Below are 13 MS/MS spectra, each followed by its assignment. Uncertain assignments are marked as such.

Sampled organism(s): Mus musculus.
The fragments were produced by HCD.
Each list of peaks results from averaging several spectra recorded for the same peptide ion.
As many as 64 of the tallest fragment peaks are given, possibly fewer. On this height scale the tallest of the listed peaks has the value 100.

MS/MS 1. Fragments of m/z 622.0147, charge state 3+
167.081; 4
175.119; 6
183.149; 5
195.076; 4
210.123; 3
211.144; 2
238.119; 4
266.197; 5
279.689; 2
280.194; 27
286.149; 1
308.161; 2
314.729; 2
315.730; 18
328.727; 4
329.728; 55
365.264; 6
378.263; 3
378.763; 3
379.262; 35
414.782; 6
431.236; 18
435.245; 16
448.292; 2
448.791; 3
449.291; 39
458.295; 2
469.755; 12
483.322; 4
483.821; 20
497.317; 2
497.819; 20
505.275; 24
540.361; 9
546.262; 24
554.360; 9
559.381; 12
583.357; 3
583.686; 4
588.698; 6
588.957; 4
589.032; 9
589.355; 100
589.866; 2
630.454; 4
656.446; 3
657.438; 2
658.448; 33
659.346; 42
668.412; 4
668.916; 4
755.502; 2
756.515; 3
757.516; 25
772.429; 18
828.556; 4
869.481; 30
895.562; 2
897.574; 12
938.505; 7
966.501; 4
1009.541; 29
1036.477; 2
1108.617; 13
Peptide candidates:
  [+144.1021]-K[+144.1021]AAVVAS[+79.9663]PLLDQQR | very strong, 99%
Source protein: Zinc finger CCCH domain-containing protein 13 (Zc3h13, E9Q784) | Order not shown by the fragments: K1-A3
Matched peaks: {"589.355": "p-H3PO4+++", "329.728": "b4++", "659.346": "y5", "449.291": "b7-H3PO4++", "379.262": "b5++", "658.448": "b4", "869.481": "y7", "1009.541": "y9-H3PO4", "280.194": "b3++", "757.516": "b5", "546.262": "y4", "505.275": "y9-H3PO4++", "497.819": "b8-H3PO4++", "772.429": "y6", "431.236": "y3", "435.245": "y7++", "1108.617": "y10-H3PO4", "897.574": "b7-H3PO4", "469.755": "y8-H3PO4++", "559.381": "b3", "554.360": "b9-H3PO4++", "938.505": "y8-H3PO4", "414.782": "b6++", "175.119": "y1", "183.149": "PL-CO internal", "828.556": "b6", "630.454": "a4", "668.916": "b11-H3PO4++ M+1", "668.412": "b11-H3PO4++", "211.144": "PL internal", "1036.477": "y8", "286.149": "y2-NH3"}

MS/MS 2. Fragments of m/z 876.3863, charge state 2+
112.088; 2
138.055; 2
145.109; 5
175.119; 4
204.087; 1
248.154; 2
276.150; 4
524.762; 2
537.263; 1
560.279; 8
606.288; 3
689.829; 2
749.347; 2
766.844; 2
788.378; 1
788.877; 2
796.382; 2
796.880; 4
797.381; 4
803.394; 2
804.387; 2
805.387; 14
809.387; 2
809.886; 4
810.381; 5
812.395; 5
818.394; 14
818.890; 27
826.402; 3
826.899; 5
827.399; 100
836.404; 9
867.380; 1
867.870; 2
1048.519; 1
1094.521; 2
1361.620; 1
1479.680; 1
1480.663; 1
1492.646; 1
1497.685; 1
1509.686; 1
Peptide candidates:
  [+144.1021]-MFGGS[+79.9663]GTSSRPSSNR | strong, 85%
Source protein: Vimentin (Vim, P20152) | Order not shown by the fragments: F2-G4, G6-R10, P11-N14
Matched peaks: {"827.399": "p-H3PO4++", "560.279": "y5", "145.109": "cleaved tag", "175.119": "y1", "276.150": "b1", "606.288": "b5-H3PO4", "112.088": "imm(R-NH3)", "867.870": "p-NH3++", "1094.521": "b10-H3PO4", "248.154": "a1", "689.829": "y14-H3PO4++", "524.762": "y10++", "537.263": "b4", "1480.663": "b14-H3PO4 M+1", "1048.519": "y10", "867.380": "p-H2O++", "1479.680": "b14-H3PO4"}

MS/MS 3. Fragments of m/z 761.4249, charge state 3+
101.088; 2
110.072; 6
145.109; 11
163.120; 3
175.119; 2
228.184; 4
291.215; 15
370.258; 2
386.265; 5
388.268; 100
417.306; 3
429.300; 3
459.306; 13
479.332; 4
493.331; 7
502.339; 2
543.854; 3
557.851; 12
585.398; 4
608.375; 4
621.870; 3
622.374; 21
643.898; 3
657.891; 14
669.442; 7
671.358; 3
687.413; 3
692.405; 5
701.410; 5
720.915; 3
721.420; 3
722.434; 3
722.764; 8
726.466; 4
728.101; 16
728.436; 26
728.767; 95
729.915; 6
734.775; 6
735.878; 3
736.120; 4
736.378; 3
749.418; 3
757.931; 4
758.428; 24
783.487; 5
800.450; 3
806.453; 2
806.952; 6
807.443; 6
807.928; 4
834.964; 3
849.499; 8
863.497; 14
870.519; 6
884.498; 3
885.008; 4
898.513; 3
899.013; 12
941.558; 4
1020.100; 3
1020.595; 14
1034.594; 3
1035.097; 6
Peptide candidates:
  [+144.1021]-K[+144.1021]VS[+79.9663]K[+144.1021]QEEASGGPLAPK[+144.1021] | very strong, 99%
Source protein: Vasodilator-stimulated phosphoprotein (Vasp, P70460) | Order not shown by the fragments: V2-S3, K4-E7, P12-L13
Matched peaks: {"388.268": "y2", "728.767": "p-H3PO4+++", "758.428": "b11-H3PO4++", "622.374": "b7-H3PO4++", "291.215": "y1", "863.497": "b13-H3PO4++", "657.891": "b8-H3PO4++", "459.306": "y3", "899.013": "b14-H3PO4++", "557.851": "b6-H3PO4++", "145.109": "cleaved tag", "669.442": "y5", "493.331": "b5-H3PO4++", "806.952": "b12-H3PO4++", "807.443": "b12-H3PO4++ M+1", "729.915": "b10-H3PO4++", "870.519": "y8", "701.410": "b9-H3PO4++", "783.487": "y7", "726.466": "y6", "885.008": "y15-H3PO4++ M+1", "941.558": "y9", "585.398": "b3-H3PO4", "429.300": "b4-H3PO4++", "671.358": "b7++", "834.964": "y14-H3PO4++", "884.498": "y15-H3PO4++", "417.306": "b1", "800.450": "y13++", "370.258": "y2-H2O"}

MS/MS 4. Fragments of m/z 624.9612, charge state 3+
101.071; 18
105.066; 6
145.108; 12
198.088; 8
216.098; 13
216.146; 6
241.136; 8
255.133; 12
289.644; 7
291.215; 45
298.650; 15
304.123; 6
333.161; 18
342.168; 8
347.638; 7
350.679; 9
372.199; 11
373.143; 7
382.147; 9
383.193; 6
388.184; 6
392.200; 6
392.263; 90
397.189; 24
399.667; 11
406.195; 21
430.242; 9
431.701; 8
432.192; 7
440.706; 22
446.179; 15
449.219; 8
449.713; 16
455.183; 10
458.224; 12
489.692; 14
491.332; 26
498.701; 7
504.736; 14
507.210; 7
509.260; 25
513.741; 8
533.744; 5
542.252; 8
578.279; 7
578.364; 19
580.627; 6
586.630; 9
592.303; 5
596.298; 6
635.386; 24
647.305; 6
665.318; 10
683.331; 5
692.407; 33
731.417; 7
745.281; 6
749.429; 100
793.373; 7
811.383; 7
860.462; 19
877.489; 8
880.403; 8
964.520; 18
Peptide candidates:
  [+144.1021]-ASS[+79.9663]HSSQSQGGGSVTK[+144.1021] | weak, 50%
  [+144.1021]-AS[+79.9663]SHSSQSQGGGSVTK[+144.1021] | weak, 45%
Same sequence; the site is what is uncertain.
Source protein: Prelamin-A/C (Lmna, P48678)
Matched peaks (best match): {"749.429": "y7", "392.263": "y2", "291.215": "y1", "692.407": "y6", "491.332": "y3", "509.260": "b4-H3PO4", "635.386": "y5", "406.195": "b7-H3PO4++", "578.364": "y4", "860.462": "y8-NH3", "101.071": "imm(Q)", "964.520": "y9", "449.713": "b8-H3PO4++", "446.179": "b7-H2O++", "298.650": "b5-H3PO4++", "489.692": "b8-H2O++", "216.098": "SQ internal", "145.108": "cleaved tag", "255.133": "b4-H3PO4++", "372.199": "b3-H3PO4", "455.183": "b7++", "382.147": "b6-H2O++", "430.242": "y8-H2O++", "542.252": "b10-H3PO4++", "877.489": "y8", "513.741": "b9-H3PO4++", "198.088": "SQ-H2O internal", "342.168": "b6-H3PO4++", "811.383": "b7-H3PO4", "498.701": "b8++", "347.638": "b5++", "731.417": "y7-H2O", "596.298": "b5-H3PO4", "304.123": "b4++", "216.146": "b1", "683.331": "b6-H3PO4", "592.303": "p-H3PO4+++"}

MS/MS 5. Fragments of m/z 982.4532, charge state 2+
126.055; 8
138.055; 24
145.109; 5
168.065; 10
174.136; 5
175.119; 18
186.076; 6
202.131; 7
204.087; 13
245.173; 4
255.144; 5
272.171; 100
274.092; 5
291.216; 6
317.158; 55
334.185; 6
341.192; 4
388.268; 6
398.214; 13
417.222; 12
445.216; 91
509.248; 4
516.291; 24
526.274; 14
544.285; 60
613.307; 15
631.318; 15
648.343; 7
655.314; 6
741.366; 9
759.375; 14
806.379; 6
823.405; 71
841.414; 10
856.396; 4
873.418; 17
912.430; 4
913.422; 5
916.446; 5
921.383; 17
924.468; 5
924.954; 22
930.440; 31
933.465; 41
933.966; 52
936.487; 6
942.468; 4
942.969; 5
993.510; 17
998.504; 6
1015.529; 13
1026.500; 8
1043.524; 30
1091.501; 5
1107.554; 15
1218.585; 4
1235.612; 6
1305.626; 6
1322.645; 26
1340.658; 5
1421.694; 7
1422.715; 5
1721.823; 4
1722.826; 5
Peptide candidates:
  [+144.1021]-GDQVSQNGLPAEQGS[+79.9663]PR | very strong, 99%
Source protein: Spectrin beta chain, non-erythrocytic 1 (Sptbn1, Q62261) | Order not shown by the fragments: P10-E12, Q13-S15
Matched peaks: {"272.171": "y2", "445.216": "b3", "823.405": "y8-H3PO4", "544.285": "b4", "317.158": "b2", "933.966": "p-H3PO4++ M+1", "933.465": "p-H3PO4++", "930.440": "b8", "1043.524": "b9", "1322.645": "b12-H2O", "516.291": "a4", "175.119": "y1", "993.510": "y10-H3PO4", "873.418": "b7", "921.383": "y8", "631.318": "b5", "1107.554": "y11-H3PO4", "613.307": "b5-H2O", "526.274": "b4-H2O", "759.375": "b6", "1015.529": "a9", "398.214": "y4-H3PO4", "417.222": "a3", "741.366": "b6-H2O", "1026.500": "b9-NH3", "202.131": "b1", "1235.612": "y12-H3PO4", "655.314": "y6-H3PO4", "936.487": "y9-H3PO4", "1340.658": "b12", "145.109": "cleaved tag", "255.144": "y2-NH3", "174.136": "a1", "913.422": "b8-NH3", "912.430": "b8-H2O", "856.396": "b7-NH3", "341.192": "y3-H3PO4"}

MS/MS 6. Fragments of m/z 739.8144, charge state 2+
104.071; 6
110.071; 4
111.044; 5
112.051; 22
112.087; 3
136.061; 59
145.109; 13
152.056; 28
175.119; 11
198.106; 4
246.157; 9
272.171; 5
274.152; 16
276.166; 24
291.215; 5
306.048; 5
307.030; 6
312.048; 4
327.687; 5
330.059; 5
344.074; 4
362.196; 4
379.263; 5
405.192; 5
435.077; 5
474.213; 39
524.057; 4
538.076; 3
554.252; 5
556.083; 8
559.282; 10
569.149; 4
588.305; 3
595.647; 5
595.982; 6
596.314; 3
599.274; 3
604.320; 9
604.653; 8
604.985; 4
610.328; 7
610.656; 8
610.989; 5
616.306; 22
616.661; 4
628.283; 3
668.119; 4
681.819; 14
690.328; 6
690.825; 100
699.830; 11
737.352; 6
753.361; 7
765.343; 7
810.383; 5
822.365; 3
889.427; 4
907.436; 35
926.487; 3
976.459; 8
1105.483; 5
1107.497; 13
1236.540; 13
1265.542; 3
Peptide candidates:
  [+144.1021]-EMS[+79.9663]PGHGPGETR | very strong, 99%
Source protein: Band 4.1-like protein 2 (Epb41l2, O70318) | Order not shown by the fragments: P8-E10
Matched peaks: {"690.825": "p-H3PO4++", "474.213": "b3-H3PO4", "907.436": "y9", "276.166": "y2", "616.306": "y6", "274.152": "b1", "1107.497": "y11-H3PO4", "145.109": "cleaved tag", "175.119": "y1", "559.282": "y5", "246.157": "a1", "753.361": "y7", "765.343": "b6-H3PO4", "554.252": "y11-H3PO4++", "1105.483": "b10-H3PO4", "405.192": "b2", "810.383": "y8", "889.427": "y9-H2O", "110.071": "imm(H)", "822.365": "b7-H3PO4", "599.274": "y6-NH3", "628.283": "b5-H3PO4", "112.087": "imm(R-NH3)"}

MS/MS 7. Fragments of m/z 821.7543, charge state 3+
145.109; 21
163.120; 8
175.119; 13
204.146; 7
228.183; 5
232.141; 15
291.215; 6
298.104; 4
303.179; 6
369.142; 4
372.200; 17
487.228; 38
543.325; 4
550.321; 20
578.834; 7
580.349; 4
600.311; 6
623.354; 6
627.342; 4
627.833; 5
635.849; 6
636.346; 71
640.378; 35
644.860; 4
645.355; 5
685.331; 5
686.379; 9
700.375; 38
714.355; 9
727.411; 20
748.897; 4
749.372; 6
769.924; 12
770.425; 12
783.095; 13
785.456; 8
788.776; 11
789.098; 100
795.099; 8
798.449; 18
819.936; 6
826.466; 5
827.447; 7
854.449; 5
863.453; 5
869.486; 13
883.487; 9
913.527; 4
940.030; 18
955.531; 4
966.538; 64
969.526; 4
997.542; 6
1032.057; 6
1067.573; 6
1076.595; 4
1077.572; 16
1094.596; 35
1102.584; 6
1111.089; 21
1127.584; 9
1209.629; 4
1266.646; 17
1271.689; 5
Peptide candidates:
  [+144.1021]-SAS[+79.9663]DINLK[+144.1021]GDQPAASPGPTLR | very strong, 99%
Source protein: SH3 and multiple ankyrin repeat domains protein 3 (Shank3, Q4ACU6) | Order not shown by the fragments: G17-L20
Matched peaks: {"789.098": "p-H3PO4+++", "636.346": "b10-H3PO4++", "966.538": "y10", "487.228": "b4-H3PO4", "700.375": "b11-H3PO4++", "640.378": "y6", "1094.596": "y11", "145.109": "cleaved tag", "550.321": "b8-H3PO4++", "727.411": "y7", "798.449": "y8", "940.030": "y17++", "372.200": "b3-H3PO4", "1266.646": "y13", "1077.572": "y11-NH3", "232.141": "b1", "175.119": "y1", "869.486": "y9", "770.425": "y14++ M+1", "769.924": "y14++", "714.355": "b6-H3PO4", "883.487": "y16++", "204.146": "a1", "827.447": "b7-H3PO4", "578.834": "b9-H3PO4++", "600.311": "b5-H3PO4", "819.936": "b14-H3PO4++", "997.542": "y18++", "623.354": "y6-NH3", "1067.573": "y20-H3PO4++", "1032.057": "y19-H3PO4++", "303.179": "b2", "826.466": "y15++", "685.331": "b10++", "863.453": "b15-H3PO4++", "1271.689": "b10-H3PO4", "1209.629": "y12", "543.325": "y5", "748.897": "b12-H3PO4++", "1076.595": "y11-H2O"}

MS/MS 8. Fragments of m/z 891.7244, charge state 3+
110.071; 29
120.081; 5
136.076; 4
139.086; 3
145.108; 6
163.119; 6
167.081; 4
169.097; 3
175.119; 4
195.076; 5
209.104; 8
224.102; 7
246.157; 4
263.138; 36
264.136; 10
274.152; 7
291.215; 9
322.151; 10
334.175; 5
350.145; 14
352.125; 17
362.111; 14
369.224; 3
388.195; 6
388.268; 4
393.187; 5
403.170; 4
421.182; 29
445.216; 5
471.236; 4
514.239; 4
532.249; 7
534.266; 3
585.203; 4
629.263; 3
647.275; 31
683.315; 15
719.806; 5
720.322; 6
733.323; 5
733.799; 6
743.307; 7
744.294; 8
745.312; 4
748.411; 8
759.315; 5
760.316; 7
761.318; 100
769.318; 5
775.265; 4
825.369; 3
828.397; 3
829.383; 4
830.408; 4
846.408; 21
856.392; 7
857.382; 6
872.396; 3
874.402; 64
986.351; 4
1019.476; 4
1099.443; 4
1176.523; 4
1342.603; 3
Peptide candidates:
  [+144.1021]-ENGSDNLPPS[+79.9663]PGSGDQTLPDHAPF | weak, 60%
  [+144.1021]-ENGSDNLPPSPGSGDQT[+79.9663]LPDHAPF | very weak, 25%
  [+144.1021]-ENGSDNLPPSPGS[+79.9663]GDQTLPDHAPF | very weak, 10%
Same sequence; the site is what is uncertain.
Source protein: Tumor protein D54 (Tpd52l2, Q9CYZ2)
Matched peaks (best match): {"761.318": "b6", "874.402": "b7", "263.138": "y2", "647.275": "b5", "421.182": "PDHA internal", "110.071": "imm(H)", "846.408": "a7", "683.315": "y6", "350.145": "PDH internal", "362.111": "PPS[+79.9663] internal", "209.104": "HA internal", "744.294": "b6-NH3", "274.152": "b1", "532.249": "b4", "856.392": "b7-H2O", "743.307": "b6-H2O", "857.382": "b7-NH3", "145.108": "cleaved tag", "388.195": "b2", "120.081": "imm(F)", "733.323": "a6", "445.216": "b3", "334.175": "y3", "514.239": "b4-H2O", "471.236": "y4", "246.157": "a1", "169.097": "AP internal", "629.263": "b5-H2O"}

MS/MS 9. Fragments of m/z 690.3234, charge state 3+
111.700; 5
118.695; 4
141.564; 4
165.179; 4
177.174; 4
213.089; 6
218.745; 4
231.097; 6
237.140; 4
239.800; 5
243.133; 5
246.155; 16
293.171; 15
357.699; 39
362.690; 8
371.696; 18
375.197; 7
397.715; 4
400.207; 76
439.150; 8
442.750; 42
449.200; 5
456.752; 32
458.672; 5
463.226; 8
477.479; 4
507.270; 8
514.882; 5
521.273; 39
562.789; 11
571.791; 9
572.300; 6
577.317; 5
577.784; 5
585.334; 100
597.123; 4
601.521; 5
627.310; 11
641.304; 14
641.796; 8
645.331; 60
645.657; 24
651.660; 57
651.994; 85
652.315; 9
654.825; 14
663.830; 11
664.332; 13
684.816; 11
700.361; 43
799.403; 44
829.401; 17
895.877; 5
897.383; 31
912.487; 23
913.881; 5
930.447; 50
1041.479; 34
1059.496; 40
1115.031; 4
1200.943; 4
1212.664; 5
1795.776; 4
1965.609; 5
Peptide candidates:
  [+144.1021]-SSGSLS[+79.9663]PGLETEDPLEAR | strong, 95%
Source protein: 182 kDa tankyrase-1-binding protein (Tnks1bp1, P58871) | Order not shown by the fragments: S1-S4, L5-S6, P7-G8, P14-L15, A17-R18
Matched peaks: {"585.334": "y5", "645.331": "b6-H3PO4", "930.447": "y8", "799.403": "b8-H3PO4", "700.361": "y6", "1059.496": "y9", "1041.479": "y9-H2O", "897.383": "b8", "912.487": "b9-H3PO4", "829.401": "y7", "246.155": "y2", "293.171": "y5++", "654.825": "y12-H2O++", "664.332": "y12++ M+1", "663.830": "y12++", "463.226": "b4", "375.197": "y3", "213.089": "DP internal", "231.097": "ET internal", "577.784": "y10-H2O++", "243.133": "LE internal"}

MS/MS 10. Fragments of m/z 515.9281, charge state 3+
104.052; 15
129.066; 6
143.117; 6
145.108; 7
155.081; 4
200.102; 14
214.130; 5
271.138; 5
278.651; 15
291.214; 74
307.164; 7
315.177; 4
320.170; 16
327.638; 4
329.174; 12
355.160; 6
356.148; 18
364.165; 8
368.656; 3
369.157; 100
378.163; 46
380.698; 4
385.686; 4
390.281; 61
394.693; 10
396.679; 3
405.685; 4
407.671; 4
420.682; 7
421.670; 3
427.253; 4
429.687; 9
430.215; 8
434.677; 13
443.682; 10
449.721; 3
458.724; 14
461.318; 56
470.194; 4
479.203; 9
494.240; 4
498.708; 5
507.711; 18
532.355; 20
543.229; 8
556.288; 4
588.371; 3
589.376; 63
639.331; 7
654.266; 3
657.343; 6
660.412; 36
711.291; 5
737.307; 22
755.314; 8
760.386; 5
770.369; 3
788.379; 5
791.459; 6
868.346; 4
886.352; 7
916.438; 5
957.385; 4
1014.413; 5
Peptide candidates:
  [+144.1021]-RGS[+79.9663]ETMAGAAVK[+144.1021] | very strong, 99%
Source protein: NAD(P)H-hydrate epimerase (Naxe, Q8K4Z3) | Order not shown by the fragments: R1-E4
Matched peaks: {"369.157": "b5-H2O++", "291.214": "y1", "589.376": "y5", "390.281": "y2", "461.318": "y3", "378.163": "b5++", "660.412": "y6", "737.307": "b5-H2O", "532.355": "y4", "507.711": "b8++", "104.052": "imm(M)", "278.651": "b4-H3PO4++", "200.102": "AGA internal", "458.724": "b8-H3PO4++", "434.677": "b6-H2O++", "329.174": "b5-H3PO4++", "394.693": "b6-H3PO4++", "443.682": "b6++", "479.203": "b7++", "755.314": "b5", "430.215": "b7-H3PO4++", "543.229": "b9++", "145.108": "cleaved tag", "886.352": "b6", "791.459": "y7", "129.066": "AG internal", "657.343": "b5-H3PO4", "214.130": "b3-H3PO4++", "1014.413": "b8", "271.138": "AGAA internal", "498.708": "b8-H2O++", "916.438": "b8-H3PO4", "788.379": "b6-H3PO4", "470.194": "b7-H2O++", "868.346": "b6-H2O", "427.253": "b3-H3PO4", "327.638": "b4++", "957.385": "b7", "556.288": "b4-H3PO4", "494.240": "b9-H3PO4++", "654.266": "b4"}

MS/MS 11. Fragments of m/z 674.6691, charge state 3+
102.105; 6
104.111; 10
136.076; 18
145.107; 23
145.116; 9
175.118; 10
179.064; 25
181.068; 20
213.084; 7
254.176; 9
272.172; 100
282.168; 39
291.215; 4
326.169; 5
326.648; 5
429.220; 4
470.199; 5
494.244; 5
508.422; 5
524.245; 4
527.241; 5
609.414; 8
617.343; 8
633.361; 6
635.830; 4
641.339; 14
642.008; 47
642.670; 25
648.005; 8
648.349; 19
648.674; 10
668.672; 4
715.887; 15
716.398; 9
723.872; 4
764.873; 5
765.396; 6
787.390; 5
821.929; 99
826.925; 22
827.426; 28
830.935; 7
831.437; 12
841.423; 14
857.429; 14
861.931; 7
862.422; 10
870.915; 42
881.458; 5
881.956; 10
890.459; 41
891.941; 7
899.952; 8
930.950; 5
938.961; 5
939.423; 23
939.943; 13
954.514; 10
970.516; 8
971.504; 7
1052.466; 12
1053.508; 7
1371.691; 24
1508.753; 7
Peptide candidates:
  [+144.1021]-HPDISYILGTEGRS[+79.9663]PR | very strong, 98%
Source protein: Nuclear pore complex protein Nup107 (Nup107, Q8BH74) | Order not shown by the fragments: P2-D3, I4-Y6, G9-E11, G12-S14
Matched peaks: {"272.172": "y2", "821.929": "y15-H3PO4++", "642.008": "p-H3PO4+++", "870.915": "y15++", "282.168": "b1", "827.426": "b14-H3PO4++ M+1", "145.107": "cleaved tag", "939.423": "y8", "826.925": "b14-H3PO4++", "136.076": "imm(Y)", "715.887": "y13-H3PO4++", "857.429": "b6", "841.423": "y8-H3PO4", "1052.466": "y9", "862.422": "y15-NH3++", "175.118": "y1", "954.514": "y9-H3PO4", "254.176": "a1", "716.398": "y13-H3PO4++ M+1", "970.516": "b7", "861.931": "y15-H2O++", "971.504": "b7 M+1", "213.084": "PD internal", "326.169": "PDI internal", "326.648": "y5++", "494.244": "b3", "764.873": "y13++", "470.199": "y8++", "668.672": "p-H2O+++", "429.220": "b6++"}

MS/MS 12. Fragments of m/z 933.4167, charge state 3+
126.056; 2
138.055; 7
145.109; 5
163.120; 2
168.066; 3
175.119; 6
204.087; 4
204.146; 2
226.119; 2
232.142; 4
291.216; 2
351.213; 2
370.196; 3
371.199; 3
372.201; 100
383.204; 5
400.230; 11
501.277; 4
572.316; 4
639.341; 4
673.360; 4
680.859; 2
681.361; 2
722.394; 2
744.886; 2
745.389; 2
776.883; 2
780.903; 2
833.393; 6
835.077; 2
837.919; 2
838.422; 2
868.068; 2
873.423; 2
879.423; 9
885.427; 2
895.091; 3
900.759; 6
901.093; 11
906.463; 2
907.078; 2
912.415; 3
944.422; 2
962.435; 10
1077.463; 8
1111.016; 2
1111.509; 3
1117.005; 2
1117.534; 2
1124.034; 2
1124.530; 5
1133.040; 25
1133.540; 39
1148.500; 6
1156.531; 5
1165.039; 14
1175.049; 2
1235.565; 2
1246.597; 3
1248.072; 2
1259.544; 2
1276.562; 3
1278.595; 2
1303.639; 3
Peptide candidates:
  [+144.1021]-SGT[+79.9663]PPRPGSVTNM[+15.9949]QADEC[+57.0215]TATPQR | strong, 95%
Source protein: Serine/arginine repetitive matrix protein 2 (Srrm2, Q8BTI8) | Order not shown by the fragments: G2-T3, P4-M13, P22-Q23
Matched peaks: {"372.201": "b3-H3PO4", "1133.540": "y21-CH4SO++ M+1", "1133.040": "y21-CH4SO++", "1165.039": "y21++", "400.230": "y3", "901.093": "p-H3PO4+++ M+1", "962.435": "y8", "1077.463": "y9", "833.393": "y7", "1148.500": "y10", "175.119": "y1", "900.759": "p-H3PO4+++", "383.204": "y3-NH3", "1156.531": "y21-NH3++", "145.109": "cleaved tag", "572.316": "y5", "639.341": "b12-H3PO4++", "501.277": "y4", "673.360": "y6", "232.142": "b1", "371.199": "TATP internal", "1276.562": "y11", "776.883": "b14-H3PO4++", "944.422": "y8-H2O", "204.146": "a1", "351.213": "PPR internal", "226.119": "PQ internal"}

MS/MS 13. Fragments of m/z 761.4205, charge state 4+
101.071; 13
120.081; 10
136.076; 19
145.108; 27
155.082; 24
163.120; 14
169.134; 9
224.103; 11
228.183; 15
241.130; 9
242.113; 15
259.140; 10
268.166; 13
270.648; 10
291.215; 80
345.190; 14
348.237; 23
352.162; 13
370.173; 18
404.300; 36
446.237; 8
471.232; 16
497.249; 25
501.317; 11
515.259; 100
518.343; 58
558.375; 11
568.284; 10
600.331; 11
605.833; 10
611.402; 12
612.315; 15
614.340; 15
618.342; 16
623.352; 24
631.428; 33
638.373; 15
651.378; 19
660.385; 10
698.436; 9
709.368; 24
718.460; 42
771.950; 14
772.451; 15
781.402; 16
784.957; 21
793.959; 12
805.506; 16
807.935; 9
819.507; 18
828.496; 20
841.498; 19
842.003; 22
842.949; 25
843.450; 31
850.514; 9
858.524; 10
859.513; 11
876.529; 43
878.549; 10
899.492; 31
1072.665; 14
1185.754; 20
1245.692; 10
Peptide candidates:
  [+144.1021]-AETS[+79.9663]PPPVAAK[+144.1021]PVALPGSQGTSLNLK[+144.1021] | very strong, 99%
Source protein: Cordon-bleu protein-like 1 (Cobll1, Q3UMF0) | Order not shown by the fragments: A1-E2, S4-K11, P12-A14, P16-Q19
Matched peaks: {"515.259": "b4-H3PO4", "291.215": "y1", "518.343": "y3", "876.529": "y7", "718.460": "y5", "404.300": "y2", "631.428": "y4", "899.492": "b15++", "843.450": "b14++ M+1", "145.108": "cleaved tag", "842.949": "b14++", "155.082": "PG internal", "709.368": "b11++", "623.352": "y11++", "819.507": "y6", "370.173": "PGSQ internal", "242.113": "PGS internal", "612.315": "b5-H3PO4", "614.340": "y11-H2O++", "345.190": "b2", "101.071": "imm(Q)", "268.166": "PVA internal", "611.402": "PVAAK[+144.1021] internal", "793.959": "b14-H3PO4++", "859.513": "y7-H2O M+1", "501.317": "y3-NH3", "224.103": "PGS-H2O internal", "858.524": "y7-H2O", "1245.692": "y11", "660.385": "b11-H3PO4++", "446.237": "b3"}